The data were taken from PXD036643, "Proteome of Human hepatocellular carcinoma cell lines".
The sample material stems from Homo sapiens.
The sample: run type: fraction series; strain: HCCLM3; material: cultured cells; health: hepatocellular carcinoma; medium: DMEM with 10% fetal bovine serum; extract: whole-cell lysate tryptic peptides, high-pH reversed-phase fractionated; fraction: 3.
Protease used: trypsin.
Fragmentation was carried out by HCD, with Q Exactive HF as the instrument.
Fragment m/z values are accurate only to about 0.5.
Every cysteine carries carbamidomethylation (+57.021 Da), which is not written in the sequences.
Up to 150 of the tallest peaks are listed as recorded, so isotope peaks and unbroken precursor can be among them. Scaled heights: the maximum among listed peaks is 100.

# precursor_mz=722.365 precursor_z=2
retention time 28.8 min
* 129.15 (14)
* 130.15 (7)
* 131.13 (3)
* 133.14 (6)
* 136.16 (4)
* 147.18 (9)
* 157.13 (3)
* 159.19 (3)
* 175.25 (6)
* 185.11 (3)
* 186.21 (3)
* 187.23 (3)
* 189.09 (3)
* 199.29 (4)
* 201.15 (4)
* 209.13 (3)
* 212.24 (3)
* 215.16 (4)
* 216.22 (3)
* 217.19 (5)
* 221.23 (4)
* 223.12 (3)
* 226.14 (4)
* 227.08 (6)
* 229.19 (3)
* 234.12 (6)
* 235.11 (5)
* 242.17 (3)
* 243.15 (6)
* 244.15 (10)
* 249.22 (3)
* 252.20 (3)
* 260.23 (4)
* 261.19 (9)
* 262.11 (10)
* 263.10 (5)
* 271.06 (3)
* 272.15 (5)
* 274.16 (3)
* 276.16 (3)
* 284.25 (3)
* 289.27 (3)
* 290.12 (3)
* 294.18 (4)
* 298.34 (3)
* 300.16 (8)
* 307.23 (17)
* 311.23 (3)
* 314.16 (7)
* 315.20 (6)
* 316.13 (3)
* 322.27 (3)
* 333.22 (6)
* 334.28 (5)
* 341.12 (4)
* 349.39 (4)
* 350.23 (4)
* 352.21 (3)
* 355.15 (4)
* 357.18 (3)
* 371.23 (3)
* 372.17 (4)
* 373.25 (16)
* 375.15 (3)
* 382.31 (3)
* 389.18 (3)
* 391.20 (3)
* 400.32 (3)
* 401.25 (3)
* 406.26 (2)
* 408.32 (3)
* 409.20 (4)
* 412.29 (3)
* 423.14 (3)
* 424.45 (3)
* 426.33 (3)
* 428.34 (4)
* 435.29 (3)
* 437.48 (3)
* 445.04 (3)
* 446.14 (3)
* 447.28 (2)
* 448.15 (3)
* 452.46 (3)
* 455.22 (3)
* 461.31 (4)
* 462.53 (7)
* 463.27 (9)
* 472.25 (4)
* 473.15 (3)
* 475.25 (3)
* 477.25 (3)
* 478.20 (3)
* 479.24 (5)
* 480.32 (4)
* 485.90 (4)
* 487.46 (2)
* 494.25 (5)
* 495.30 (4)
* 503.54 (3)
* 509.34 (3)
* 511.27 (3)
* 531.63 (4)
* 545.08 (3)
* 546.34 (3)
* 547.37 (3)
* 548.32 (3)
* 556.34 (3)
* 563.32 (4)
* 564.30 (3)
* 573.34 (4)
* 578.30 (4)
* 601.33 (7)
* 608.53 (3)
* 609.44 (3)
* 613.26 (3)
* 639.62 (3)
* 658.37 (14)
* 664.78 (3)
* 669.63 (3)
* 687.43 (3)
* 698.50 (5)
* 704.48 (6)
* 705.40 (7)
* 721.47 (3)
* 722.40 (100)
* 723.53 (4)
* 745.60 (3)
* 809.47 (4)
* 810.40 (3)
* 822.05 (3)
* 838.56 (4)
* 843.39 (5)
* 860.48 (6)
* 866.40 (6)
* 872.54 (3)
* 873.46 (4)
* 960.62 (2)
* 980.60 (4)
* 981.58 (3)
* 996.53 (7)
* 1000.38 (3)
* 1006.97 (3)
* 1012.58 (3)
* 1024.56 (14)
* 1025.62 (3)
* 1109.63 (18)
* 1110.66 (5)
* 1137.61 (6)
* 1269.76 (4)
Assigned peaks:
ion	m/z
y1-H2O	129.15
y1	147.18
a2	175.25
b2-H2O	185.11
y2	307.23
b4-NH3	455.22
b4	472.25
y4	477.25
a5	573.34
y5	578.30
b5	601.33
y8	843.39
b8	866.40
b10	1024.56
b10 13C	1025.62
b11	1137.61
Suggested sequence: DSLREPPATGLCK
P(correct): 0.99
Lower-ranked matches: -
Cleavages seen: 7 of 12; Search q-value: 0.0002; Taxon: Homo sapiens